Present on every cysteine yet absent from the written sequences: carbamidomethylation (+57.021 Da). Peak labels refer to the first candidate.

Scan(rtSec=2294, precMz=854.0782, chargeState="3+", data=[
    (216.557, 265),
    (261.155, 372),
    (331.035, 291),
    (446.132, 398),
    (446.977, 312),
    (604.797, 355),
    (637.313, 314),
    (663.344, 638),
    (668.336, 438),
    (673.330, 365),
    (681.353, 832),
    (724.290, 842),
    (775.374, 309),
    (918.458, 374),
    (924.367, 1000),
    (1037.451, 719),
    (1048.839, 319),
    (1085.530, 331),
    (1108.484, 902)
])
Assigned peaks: y2 (261.155) | b6-H2O (663.344) | b13-H2O 2+ (668.336) | b6 (681.353) | y6 (724.290) | b9-H2O (918.458) | y8 (924.367) | y9 (1037.451) | y10 (1108.484)
Shortlist: {"LTHDLTPGTVGNFVALAEGNM[Dioxidation]ENK": 0.35}

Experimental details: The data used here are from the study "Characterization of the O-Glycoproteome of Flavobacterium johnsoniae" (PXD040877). The specimen is from Flavobacterium johnsoniae UW101. Experimental condition: strain: UW101; material: soluble fraction; extract: SDS-PAGE gel bands, trypsin digest. Proteins were cut into peptides with trypsin. What were the spectra measured on? Orbitrap Fusion Lumos.